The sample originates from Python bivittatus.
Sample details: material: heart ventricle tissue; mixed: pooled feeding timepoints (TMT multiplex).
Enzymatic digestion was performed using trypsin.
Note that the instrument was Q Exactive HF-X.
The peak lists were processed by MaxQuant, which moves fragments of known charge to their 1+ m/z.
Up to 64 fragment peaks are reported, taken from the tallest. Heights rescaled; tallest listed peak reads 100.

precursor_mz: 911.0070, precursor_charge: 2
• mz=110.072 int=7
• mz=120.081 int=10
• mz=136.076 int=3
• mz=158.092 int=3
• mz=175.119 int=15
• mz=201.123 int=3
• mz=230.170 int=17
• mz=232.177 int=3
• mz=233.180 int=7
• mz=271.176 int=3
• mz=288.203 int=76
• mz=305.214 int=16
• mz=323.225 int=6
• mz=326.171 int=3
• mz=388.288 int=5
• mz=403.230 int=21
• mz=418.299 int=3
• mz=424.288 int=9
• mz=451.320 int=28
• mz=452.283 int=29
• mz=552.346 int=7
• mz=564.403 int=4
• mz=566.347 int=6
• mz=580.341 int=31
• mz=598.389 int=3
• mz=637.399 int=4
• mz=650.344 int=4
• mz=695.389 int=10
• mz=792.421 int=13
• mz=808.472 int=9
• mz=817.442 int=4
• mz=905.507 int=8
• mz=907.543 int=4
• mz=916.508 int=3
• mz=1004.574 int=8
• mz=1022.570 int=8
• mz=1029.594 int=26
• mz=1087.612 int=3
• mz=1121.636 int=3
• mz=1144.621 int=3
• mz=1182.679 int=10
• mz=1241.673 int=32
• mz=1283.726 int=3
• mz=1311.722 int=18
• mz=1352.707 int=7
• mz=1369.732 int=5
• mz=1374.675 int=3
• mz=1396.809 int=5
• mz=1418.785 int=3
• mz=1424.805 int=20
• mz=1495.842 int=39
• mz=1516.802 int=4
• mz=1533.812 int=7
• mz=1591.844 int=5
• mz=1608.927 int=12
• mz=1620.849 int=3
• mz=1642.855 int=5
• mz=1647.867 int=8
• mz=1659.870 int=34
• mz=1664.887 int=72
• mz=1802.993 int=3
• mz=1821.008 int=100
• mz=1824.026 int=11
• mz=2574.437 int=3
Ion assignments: y1 +R at 175.119, y2 +L at 288.203, y3 +D at 403.230, y7 at 817.442, y8 +V at 916.508, y9 +L at 1029.594, y10 +D at 1144.621, y11 +P at 1241.673, y12 +Q at 1369.732, b1 +(tmtpro)-F at 452.283, b2 +Q at 580.341, b4 +PD at 792.421, b5 +L at 905.507, b6 +V at 1004.574, b10 at 1418.785, b11 +D at 1533.812, y1-NH3 at 158.092, y2-NH3 at 271.176, y12-NH3 at 1352.707, b7-H2O at 1087.612, a1 at 424.288, a2 at 552.346, p at 1821.008, int PDL at 326.171, imm(F) at 120.081, tag ion at 305.214
Possible peptides:
1) (tmtpro)-FQPDLVTVVDDLR (0.99)
Mods: a TMTpro tag on the N-terminus
Molecular formula: C76[13C]7H134N18[15N]2O25
Monoisotopic mass: 1820.0005 Da
Matched intensity: 53%
Backbone bonds with an ion: 9 of 12
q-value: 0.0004
Neutral mass: 1819.999 Da
Order taken from the database: T7-D10